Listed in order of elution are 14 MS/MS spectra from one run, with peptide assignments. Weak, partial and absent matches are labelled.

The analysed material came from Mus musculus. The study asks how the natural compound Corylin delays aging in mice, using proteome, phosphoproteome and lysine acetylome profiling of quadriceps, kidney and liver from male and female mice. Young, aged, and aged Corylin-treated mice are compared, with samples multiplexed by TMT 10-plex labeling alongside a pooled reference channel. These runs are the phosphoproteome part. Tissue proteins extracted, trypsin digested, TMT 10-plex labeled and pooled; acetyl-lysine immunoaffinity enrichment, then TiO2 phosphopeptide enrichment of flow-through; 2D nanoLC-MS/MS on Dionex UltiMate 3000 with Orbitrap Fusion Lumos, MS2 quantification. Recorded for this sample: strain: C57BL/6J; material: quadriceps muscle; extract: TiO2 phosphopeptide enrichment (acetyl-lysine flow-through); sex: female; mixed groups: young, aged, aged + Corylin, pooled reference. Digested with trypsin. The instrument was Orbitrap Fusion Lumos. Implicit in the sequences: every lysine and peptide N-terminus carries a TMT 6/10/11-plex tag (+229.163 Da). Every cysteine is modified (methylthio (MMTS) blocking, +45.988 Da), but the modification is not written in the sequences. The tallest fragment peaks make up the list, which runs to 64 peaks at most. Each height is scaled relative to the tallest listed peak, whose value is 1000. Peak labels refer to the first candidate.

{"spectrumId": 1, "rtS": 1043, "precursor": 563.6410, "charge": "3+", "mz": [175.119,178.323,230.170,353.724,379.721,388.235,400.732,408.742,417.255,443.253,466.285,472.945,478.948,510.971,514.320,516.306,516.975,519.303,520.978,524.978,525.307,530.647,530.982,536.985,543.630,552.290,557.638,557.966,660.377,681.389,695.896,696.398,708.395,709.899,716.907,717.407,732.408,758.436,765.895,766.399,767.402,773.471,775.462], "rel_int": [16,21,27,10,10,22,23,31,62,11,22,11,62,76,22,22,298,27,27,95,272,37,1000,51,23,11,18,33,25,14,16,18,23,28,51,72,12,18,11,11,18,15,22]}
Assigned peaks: 175.119 is y1 +R, 353.724 is y4(2+) +SSK, 660.377 is b4, 408.742 is b5(2+) +R, 775.462 is y5-H3PO4, 388.235 is y5-H3PO4(2+), 466.285 is y6-H3PO4(2+), 443.253 is b6-H3PO4(2+), 530.982 is precursor-H3PO4(3+), 557.638 is precursor-H2O(3+), 557.966 is precursor-NH3(3+), 230.170 is cleaved tag
Peptide: SLTERS[Phospho]SSKR
Match confidence: likely
Other candidates: SLTERSSS[Phospho]KR - long shot
The site of the modification is ambiguous.

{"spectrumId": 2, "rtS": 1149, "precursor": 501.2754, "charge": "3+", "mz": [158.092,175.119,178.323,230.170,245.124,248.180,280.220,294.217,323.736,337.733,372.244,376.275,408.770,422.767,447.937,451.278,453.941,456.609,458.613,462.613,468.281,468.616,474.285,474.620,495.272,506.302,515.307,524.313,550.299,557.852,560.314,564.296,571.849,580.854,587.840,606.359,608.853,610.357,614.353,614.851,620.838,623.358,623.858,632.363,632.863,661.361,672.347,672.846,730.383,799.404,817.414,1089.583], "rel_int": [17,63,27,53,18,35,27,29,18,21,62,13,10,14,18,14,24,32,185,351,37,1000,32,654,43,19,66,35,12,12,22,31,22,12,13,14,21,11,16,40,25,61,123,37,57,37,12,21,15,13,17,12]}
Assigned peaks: 175.119 is y1 +R, 560.314 is y5, 661.361 is y6 +T, 294.217 is b1(2+) +K, 337.733 is b2(2+) +S, 564.296 is b6(2+), 620.838 is b7(2+) +I, 158.092 is y1-NH3, 245.124 is y2-NH3, 730.383 is y7-H3PO4, 817.414 is y8-H3PO4, 372.244 is b3-H3PO4(2+), 422.767 is b4-H3PO4(2+), 451.278 is b5-H3PO4(2+), 515.307 is b6-H3PO4(2+), 571.849 is b7-H3PO4(2+), 468.616 is precursor-H3PO4(3+), 495.272 is precursor-H2O(3+), 230.170 is cleaved tag
Peptide: KSS[Phospho]TGQISR
Match confidence: very likely
Other candidates: KS[Phospho]STGQISR - long shot
The site of the modification is ambiguous.
Elemental formula: C54[13C]8H111N16[15N]2O22P; Matched intensity: 44%; Cleavages seen: 7 of 8; Stretches of unproven order: G5-Q6

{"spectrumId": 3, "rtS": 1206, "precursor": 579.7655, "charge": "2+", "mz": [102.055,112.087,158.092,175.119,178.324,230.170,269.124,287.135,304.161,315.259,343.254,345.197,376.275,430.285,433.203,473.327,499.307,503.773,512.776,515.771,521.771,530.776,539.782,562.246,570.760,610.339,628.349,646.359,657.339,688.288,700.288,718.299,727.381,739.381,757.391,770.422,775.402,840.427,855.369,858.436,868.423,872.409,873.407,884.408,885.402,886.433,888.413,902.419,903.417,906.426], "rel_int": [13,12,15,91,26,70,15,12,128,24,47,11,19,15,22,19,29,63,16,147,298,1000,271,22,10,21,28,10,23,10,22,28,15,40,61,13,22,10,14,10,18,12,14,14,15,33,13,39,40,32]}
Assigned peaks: 175.119 is y1 +R, 304.161 is y2 +E, 433.203 is y3 +E, 562.246 is y4 +E, 343.254 is b1 +I, 430.285 is b2 +S, 855.369 is b5 +S[Phospho]EE, 158.092 is y1-NH3, 287.135 is y2-NH3, 718.299 is y6-H3PO4, 499.307 is b3-H3PO4, 628.349 is b4-H3PO4, 757.391 is b5-H3PO4, 886.433 is b6-H3PO4, 315.259 is a1, 530.776 is precursor-H3PO4(2+), 570.760 is precursor-H2O(2+), 102.055 is imm E, 112.087 is imm R-NH3, 230.170 is cleaved tag
Peptide: ISS[Phospho]EEER
Match confidence: very likely
Elemental formula: C41[13C]4H77N11[15N]O21P; Matched intensity: 57%; Cleavages seen: 6 of 6; Stretches of unproven order: none

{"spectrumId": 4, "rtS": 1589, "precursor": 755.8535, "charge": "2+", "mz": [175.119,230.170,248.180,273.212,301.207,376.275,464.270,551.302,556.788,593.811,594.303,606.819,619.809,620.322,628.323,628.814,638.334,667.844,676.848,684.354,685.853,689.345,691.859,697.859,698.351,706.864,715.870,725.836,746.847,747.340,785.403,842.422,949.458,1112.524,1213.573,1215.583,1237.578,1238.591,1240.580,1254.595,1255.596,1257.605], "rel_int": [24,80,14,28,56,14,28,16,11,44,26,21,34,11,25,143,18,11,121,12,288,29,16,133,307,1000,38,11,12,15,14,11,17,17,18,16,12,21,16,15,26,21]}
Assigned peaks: 175.119 is y1 +R, 301.207 is b1 +A, 464.270 is b2 +Y, 551.302 is b3 +S, 638.334 is b4 +S, 785.403 is b5 +F, 842.422 is b6 +G, 556.788 is b9(2+) +GGR, 628.323 is y7-H3PO4, 949.458 is y10-H3PO4, 1112.524 is y11-H3PO4, 620.322 is b4-H2O, 619.809 is b11-H3PO4(2+), 273.212 is a1, 706.864 is precursor-H3PO4(2+), 746.847 is precursor-H2O(2+), 747.340 is precursor-NH3(2+), 230.170 is cleaved tag
Peptide: AYSSFGGGRGS[Phospho]R
Match confidence: near certain
Elemental formula: C58[13C]4H97N19[15N]O22P; Matched intensity: 51%; Cleavages seen: 8 of 11; Stretches of unproven order: G7-R9, G10-S11

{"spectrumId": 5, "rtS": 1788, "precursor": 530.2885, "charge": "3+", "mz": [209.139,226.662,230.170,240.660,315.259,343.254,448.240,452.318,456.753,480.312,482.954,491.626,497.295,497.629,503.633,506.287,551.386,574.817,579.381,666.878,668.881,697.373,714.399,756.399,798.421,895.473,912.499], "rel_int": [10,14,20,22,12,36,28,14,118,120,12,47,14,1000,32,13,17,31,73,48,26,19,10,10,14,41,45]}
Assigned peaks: 343.254 is b1 +L, 480.312 is b2 +H, 240.660 is b2(2+), 579.381 is b3 +V, 714.399 is y6-H3PO4, 912.499 is y8-H3PO4, 456.753 is y8-H3PO4(2+), 506.287 is y9-H3PO4(2+), 574.817 is y10-H3PO4(2+), 315.259 is a1, 452.318 is a2, 551.386 is a3, 497.629 is precursor-H3PO4(3+), 230.170 is cleaved tag
Peptide: LHVPTSQVRS[Phospho]R
Match confidence: toss-up
Other candidates: LHVPTS[Phospho]QVRSR - long shot; LHVPT[Phospho]SQVRSR - long shot
The site of the modification is ambiguous.

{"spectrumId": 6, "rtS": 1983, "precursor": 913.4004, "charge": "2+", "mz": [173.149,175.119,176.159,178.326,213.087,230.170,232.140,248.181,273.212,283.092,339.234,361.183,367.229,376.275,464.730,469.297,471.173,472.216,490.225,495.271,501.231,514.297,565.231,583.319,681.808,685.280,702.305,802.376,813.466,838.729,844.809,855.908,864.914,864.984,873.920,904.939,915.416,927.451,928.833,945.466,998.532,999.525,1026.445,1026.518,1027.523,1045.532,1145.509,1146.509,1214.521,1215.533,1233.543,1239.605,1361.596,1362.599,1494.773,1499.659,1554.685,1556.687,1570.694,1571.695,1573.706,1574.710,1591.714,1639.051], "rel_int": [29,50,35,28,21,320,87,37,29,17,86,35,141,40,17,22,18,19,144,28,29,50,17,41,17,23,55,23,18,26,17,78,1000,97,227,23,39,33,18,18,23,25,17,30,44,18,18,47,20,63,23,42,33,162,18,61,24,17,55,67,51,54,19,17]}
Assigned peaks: 175.119 is y1 +R, 232.140 is y2 +G, 361.183 is y3 +E, 490.225 is y4 +E, 702.305 is y6 +PD, 915.416 is y8 +NV, 1145.509 is y10 +TE, 367.229 is b1 +H, 514.297 is b2 +F, 472.216 is y4-H2O, 685.280 is y6-NH3, 1026.445 is y9-H2O, 1214.521 is y11-H3PO4, 1361.596 is y12-H3PO4, 583.319 is b3-H3PO4, 927.451 is b6-H3PO4, 1026.518 is b7-H3PO4, 339.234 is a1, 471.173 is internal PDEE, 230.170 is cleaved tag
Peptide: HFS[Phospho]TENVPDEEGR
Match confidence: near certain
Elemental formula: C71[13C]4H114N20[15N]O30P; Matched intensity: 32%; Cleavages seen: 9 of 12; Stretches of unproven order: T4-E5, N6-V7, P8-D9

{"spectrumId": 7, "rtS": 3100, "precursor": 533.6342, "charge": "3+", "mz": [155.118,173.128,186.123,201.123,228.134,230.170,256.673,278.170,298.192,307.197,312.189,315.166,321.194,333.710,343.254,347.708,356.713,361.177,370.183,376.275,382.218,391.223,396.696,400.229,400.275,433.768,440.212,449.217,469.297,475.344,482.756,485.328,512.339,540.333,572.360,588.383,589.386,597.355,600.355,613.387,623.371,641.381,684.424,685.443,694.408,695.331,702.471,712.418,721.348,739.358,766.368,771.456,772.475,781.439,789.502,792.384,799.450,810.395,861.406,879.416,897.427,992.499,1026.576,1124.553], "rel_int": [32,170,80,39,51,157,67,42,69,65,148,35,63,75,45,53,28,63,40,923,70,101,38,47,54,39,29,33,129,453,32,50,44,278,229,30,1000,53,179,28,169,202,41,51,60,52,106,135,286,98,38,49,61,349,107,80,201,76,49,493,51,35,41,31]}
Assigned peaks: 376.275 is y1 +K, 475.344 is y2 +V, 589.386 is y3 +N, 702.471 is y4 +I, 789.502 is y5 +S, 343.254 is b1 +L, 400.275 is b2 +G, 739.358 is b5 +S[Phospho]AT, 810.395 is b6 +A, 897.427 is b7 +S, 1124.553 is b9 +IN, 572.360 is y3-NH3, 685.443 is y4-NH3, 772.475 is y5-NH3, 469.297 is b3-H3PO4, 540.333 is b4-H3PO4, 641.381 is b5-H3PO4, 721.348 is b5-H2O, 712.418 is b6-H3PO4, 792.384 is b6-H2O, 799.450 is b7-H3PO4, 879.416 is b7-H2O, 992.499 is b8-H2O, 1026.576 is b9-H3PO4, 173.128 is internal SI-CO, 201.123 is internal SI, 228.134 is internal IN, 315.166 is internal SIN, 230.170 is cleaved tag
Peptide: LGS[Phospho]ATASINVK
Match confidence: near certain
Elemental formula: C61[13C]8H122N15[15N]2O23P; Matched intensity: 70%; Cleavages seen: 8 of 10; Stretches of unproven order: S3-T5

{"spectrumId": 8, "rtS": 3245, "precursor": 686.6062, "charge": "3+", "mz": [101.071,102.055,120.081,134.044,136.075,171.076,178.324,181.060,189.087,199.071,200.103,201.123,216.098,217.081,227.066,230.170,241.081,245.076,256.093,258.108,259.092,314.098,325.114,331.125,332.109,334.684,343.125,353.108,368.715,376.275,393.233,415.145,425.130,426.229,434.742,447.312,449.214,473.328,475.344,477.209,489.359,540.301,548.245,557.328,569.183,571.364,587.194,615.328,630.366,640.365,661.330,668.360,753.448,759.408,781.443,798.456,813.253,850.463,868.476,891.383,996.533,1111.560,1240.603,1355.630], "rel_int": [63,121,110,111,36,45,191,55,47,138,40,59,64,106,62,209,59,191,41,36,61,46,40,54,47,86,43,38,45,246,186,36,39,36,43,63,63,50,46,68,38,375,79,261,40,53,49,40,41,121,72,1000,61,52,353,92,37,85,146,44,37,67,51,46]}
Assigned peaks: 134.044 is y1 +D, 393.233 is b1 +Y, 540.301 is b2 +F, 668.360 is b3 +Q, 781.443 is b4 +I, 868.476 is b5 +S, 996.533 is b6 +Q, 1111.560 is b7 +D, 1240.603 is b8 +E, 1355.630 is b9 +D, 245.076 is y2-H2O, 332.109 is y3-H3PO4, 850.463 is b5-H2O, 640.365 is a3, 753.448 is a4, 189.087 is internal SE-CO, 199.071 is internal SE-H2O, 201.123 is internal IS, 216.098 is internal SQ, 217.081 is internal SE, 331.125 is internal SQD, 101.071 is imm Q, 102.055 is imm E, 120.081 is imm F, 136.075 is imm Y, 230.170 is cleaved tag
Peptide: YFQISQDEDGSES[Phospho]ED
Match confidence: toss-up
Other candidates: YFQISQDEDGS[Phospho]ESED - long shot
The site of the modification is ambiguous.

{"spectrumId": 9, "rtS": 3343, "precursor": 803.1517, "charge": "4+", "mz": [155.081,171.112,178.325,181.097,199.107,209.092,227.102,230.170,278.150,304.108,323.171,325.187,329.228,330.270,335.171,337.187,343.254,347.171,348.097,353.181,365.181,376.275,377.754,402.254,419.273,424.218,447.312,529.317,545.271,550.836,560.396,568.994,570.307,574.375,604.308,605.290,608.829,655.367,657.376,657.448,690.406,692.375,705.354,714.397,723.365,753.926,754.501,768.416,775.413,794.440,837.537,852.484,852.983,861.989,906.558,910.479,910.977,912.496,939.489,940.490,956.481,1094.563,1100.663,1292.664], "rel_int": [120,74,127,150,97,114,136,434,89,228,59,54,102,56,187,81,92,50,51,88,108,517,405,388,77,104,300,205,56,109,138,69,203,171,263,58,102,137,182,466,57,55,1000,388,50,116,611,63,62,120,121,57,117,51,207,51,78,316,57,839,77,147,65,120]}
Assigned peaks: 376.275 is y1 +K, 447.312 is y2 +A, 560.396 is y3 +L, 657.448 is y4 +P, 329.228 is y4(2+), 754.501 is y5 +P, 377.754 is y5(2+), 608.829 is y9(2+), 343.254 is b1 +L, 529.317 is b3 +GE, 657.376 is b4 +Q, 714.397 is b5 +G, 940.490 is b7 +PE, 1094.563 is b9 +PG, 1292.664 is b11 +PT, 837.537 is y6-H3PO4, 419.273 is y6-H3PO4(2+), 910.479 is y15-H3PO4(2+), 912.496 is a7, 155.081 is internal GP, 171.112 is internal PT-CO, 181.097 is internal PT-H2O, 199.107 is internal PT, 209.092 is internal PE-H2O, 227.102 is internal PE, 323.171 is internal PPQ, 353.181 is internal PGPT, 424.218 is internal TPPQ, 230.170 is cleaved tag, 910.977 is y15-H3PO4(2+)+i
Peptide: LGEQGPEPGPTPPQTPT[Phospho]PPST[Phospho]PPLAK
Match confidence: toss-up
Other candidates: LGEQGPEPGPTPPQT[Phospho]PTPPST[Phospho]PPLAK - toss-up
The site of the modification is ambiguous.

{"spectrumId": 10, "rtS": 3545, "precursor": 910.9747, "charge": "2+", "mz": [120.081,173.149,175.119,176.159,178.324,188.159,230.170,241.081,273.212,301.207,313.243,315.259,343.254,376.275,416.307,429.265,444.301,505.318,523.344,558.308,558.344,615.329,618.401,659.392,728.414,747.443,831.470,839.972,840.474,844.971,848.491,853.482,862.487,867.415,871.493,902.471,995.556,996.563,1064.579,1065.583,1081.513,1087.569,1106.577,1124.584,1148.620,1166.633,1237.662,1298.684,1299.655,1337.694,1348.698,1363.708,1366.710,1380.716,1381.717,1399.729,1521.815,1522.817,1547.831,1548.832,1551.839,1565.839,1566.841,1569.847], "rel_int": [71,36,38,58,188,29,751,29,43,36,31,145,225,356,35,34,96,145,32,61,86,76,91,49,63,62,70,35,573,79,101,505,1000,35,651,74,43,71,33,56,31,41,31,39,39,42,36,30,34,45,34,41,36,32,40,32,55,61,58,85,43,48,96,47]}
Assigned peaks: 376.275 is y1 +K, 505.318 is y2 +E, 618.401 is y3 +I, 747.443 is y4 +E, 848.491 is y5 +T, 995.556 is y6 +F, 343.254 is b1 +L, 444.301 is b2 +T, 558.344 is b3 +N, 659.392 is b4 +T, 831.470 is y5-NH3, 1064.579 is y7-H3PO4, 1380.716 is y10-H3PO4, 728.414 is b5-H3PO4, 315.259 is a1, 416.307 is a2, 120.081 is imm F, 230.170 is cleaved tag, 1381.717 is y10-H3PO4+i
Peptide: LTNTS[Phospho]FTEIEK
Match confidence: near certain
Elemental formula: C72[13C]8H132N15[15N]2O28P; Matched intensity: 34%; Cleavages seen: 10 of 10; Stretches of unproven order: none

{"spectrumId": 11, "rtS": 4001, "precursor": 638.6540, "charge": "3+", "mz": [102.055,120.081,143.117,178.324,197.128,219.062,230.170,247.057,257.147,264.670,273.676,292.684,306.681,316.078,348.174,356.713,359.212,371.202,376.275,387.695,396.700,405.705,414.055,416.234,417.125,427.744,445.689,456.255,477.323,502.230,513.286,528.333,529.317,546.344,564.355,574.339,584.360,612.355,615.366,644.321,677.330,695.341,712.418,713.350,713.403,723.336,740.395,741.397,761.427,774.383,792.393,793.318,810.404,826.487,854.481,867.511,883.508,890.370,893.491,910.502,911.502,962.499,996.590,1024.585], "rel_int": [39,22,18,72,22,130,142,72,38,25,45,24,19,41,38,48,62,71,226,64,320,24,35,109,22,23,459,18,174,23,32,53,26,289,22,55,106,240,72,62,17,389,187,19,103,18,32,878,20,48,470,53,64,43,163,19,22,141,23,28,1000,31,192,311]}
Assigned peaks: 376.275 is y1 +K, 477.323 is y2 +T, 644.321 is y3 +S[Phospho], 793.318 is y4 +C, 890.370 is y5 +P, 445.689 is y5(2+), 502.230 is y6(2+) +L, 359.212 is b1 +E, 416.234 is b2 +G, 513.286 is b3 +P, 612.355 is b4 +V, 741.397 is b5 +E, 854.481 is b6 +I, 911.502 is b7 +G, 1024.585 is b8 +L, 546.344 is y3-H3PO4, 273.676 is y3-H3PO4(2+), 695.341 is y4-H3PO4, 348.174 is y4-H3PO4(2+), 792.393 is y5-H3PO4, 396.700 is y5-H3PO4(2+), 962.499 is y7-H3PO4, 893.491 is b7-H2O, 584.360 is a4, 713.403 is a5, 826.487 is a6, 883.508 is a7, 996.590 is a8, 197.128 is internal PV, 219.062 is internal PC-CO, 247.057 is internal PC, 414.055 is internal PCS[Phospho], 102.055 is imm E, 230.170 is cleaved tag
Peptide: EGPVEIGLPCS[Phospho]TK
Match confidence: near certain
Elemental formula: C74[13C]8H139N16[15N]2O27PS2; Matched intensity: 84%; Cleavages seen: 12 of 12; Stretches of unproven order: none

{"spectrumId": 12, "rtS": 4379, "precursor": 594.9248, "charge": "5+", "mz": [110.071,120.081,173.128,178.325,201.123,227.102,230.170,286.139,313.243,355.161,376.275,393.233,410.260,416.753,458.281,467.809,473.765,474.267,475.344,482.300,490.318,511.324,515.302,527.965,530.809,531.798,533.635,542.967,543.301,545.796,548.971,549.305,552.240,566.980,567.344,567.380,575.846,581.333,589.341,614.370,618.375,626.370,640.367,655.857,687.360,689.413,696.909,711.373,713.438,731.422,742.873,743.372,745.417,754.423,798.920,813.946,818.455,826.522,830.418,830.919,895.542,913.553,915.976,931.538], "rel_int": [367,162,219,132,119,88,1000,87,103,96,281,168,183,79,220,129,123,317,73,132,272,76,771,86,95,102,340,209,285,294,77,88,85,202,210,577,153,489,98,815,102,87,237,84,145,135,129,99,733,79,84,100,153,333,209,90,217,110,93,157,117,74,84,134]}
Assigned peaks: 376.275 is y1 +K, 490.318 is y2 +N, 618.375 is y3 +Q, 689.413 is y4 +A, 818.455 is y5 +E, 931.538 is y6 +L, 687.360 is y10(2+), 830.418 is y13(2+) +SAQ, 515.302 is b3 +IGD, 614.370 is b4 +V, 713.438 is b5 +V, 826.522 is b6 +L, 913.553 is b7 +S, 742.873 is y11-NH3(2+), 895.542 is b7-H2O, 286.139 is internal IDG, 110.071 is imm H, 230.170 is cleaved tag, 743.372 is y11-NH3(2+)+i, 830.919 is y13(2+)+i
Peptide: IGDVVLSIDGISAQGM[Oxidation]THLEAQNK
Match confidence: near certain
Elemental formula: C122[13C]8H218N32[15N]2O42S; Matched intensity: 44%; Cleavages seen: 13 of 23; Stretches of unproven order: I1-D3, I8-I11, S12-Q14, G15-H18

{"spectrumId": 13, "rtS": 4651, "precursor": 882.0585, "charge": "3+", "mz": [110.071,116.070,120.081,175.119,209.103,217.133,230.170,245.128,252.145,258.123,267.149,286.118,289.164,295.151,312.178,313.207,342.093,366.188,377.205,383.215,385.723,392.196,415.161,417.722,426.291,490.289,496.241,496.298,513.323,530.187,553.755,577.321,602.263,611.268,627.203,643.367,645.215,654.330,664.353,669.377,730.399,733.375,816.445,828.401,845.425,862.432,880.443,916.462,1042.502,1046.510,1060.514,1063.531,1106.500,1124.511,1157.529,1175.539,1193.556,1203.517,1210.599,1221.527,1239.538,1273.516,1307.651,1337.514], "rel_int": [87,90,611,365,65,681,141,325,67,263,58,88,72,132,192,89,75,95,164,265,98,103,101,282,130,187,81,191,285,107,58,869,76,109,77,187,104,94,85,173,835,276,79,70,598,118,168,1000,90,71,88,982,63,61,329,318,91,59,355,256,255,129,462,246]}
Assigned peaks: 175.119 is y1 +R, 312.178 is y2 +H, 383.215 is y3 +A, 496.298 is y4 +L, 643.367 is y5 +F, 730.399 is y6 +S, 845.425 is y7 +D, 916.462 is y8 +A, 1063.531 is y9 +F, 1210.599 is y10 +F, 1307.651 is y11 +P, 654.330 is y11(2+), 377.205 is b1 +M[Oxidation], 490.289 is b2 +L, 577.321 is b3 +S, 664.353 is b4 +S, 1337.514 is b9, 295.151 is y2-NH3, 366.188 is y3-NH3, 828.401 is y7-NH3, 1046.510 is y9-NH3, 426.291 is b2-CH4SO, 513.323 is b3-CH4SO, 733.375 is b5-H3PO4, 880.443 is b6-H3PO4, 1124.511 is b8-H3PO4, 1239.538 is b9-H3PO4, 1273.516 is b9-CH4SO, 209.103 is internal AH, 217.133 is internal PF-CO, 245.128 is internal PF, 392.196 is internal PFF, 110.071 is imm H, 120.081 is imm F, 230.170 is cleaved tag
Peptide: M[Oxidation]LSSS[Phospho]FEDDPFFADSFLAHR
Match confidence: very likely
Elemental formula: C113[13C]4H168N26[15N]O39PS; Matched intensity: 75%; Cleavages seen: 15 of 19; Stretches of unproven order: S5-D9

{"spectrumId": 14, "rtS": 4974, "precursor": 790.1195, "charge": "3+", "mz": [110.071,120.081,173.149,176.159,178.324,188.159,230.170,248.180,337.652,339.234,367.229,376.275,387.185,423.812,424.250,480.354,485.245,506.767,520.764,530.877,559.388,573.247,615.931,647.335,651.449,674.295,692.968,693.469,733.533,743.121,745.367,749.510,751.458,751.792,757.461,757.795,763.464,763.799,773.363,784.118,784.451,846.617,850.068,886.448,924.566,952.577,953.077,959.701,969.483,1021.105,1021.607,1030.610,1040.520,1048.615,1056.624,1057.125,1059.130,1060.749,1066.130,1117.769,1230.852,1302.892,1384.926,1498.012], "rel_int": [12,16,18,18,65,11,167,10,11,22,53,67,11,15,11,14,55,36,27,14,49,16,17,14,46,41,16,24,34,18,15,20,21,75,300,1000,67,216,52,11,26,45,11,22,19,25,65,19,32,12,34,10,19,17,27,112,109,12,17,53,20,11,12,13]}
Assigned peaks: 376.275 is y1 +K, 733.533 is y2 +K, 846.617 is y3 +L, 423.812 is y3(2+), 959.701 is y4 +I, 480.354 is y4(2+), 1060.749 is y5 +T, 530.877 is y5(2+), 1117.769 is y6 +G, 559.388 is y6(2+), 1230.852 is y7 +L, 615.931 is y7(2+), 651.449 is y8(2+) +A, 367.229 is b1 +H, 424.250 is b2 +G, 573.247 is b3 +C, 674.295 is b4 +T, 337.652 is b4(2+), 773.363 is b5 +V, 387.185 is b5(2+), 886.448 is b6 +L, 1384.926 is y9-H3PO4, 692.968 is y9-H3PO4(2+), 1498.012 is y10-H3PO4, 749.510 is y10-H3PO4(2+), 952.577 is y14-H3PO4(2+), 969.483 is b7-H3PO4, 485.245 is b7-H3PO4(2+), 1040.520 is b8-H3PO4, 520.764 is b8-H3PO4(2+), 339.234 is a1, 745.367 is a5, 757.461 is precursor-H3PO4(3+), 784.118 is precursor-H2O(3+), 784.451 is precursor-NH3(3+), 110.071 is imm H, 230.170 is cleaved tag, 693.469 is y9-H3PO4(2+)+i
Peptide: HGCTVLT[Phospho]ALGTILKK
Match confidence: near certain
Elemental formula: C94[13C]12H186N22[15N]3O28PS2; Matched intensity: 41%; Cleavages seen: 14 of 14; Stretches of unproven order: none